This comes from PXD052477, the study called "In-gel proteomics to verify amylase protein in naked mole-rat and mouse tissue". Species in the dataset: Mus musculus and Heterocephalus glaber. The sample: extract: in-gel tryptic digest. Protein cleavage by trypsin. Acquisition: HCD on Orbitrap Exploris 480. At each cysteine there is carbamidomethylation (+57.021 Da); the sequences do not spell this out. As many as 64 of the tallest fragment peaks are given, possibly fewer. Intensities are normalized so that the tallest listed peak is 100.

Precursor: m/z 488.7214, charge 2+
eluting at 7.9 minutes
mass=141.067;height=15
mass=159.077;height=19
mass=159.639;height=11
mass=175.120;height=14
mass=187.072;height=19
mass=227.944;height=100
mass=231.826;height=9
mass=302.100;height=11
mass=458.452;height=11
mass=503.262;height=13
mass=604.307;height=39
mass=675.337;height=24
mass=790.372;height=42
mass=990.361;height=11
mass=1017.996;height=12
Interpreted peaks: y1 at 175.120 | y4 at 503.262 | y5 at 604.307 | y7 at 790.372 | b2 at 187.072 | b3 at 302.100 | a2 at 159.077
Peptide call: GEDATQAER - 0.99
Mods: none; Monoisotopic mass: 975.4258 Da; Precursor error: +2.6 ppm; Matched intensity: 45%; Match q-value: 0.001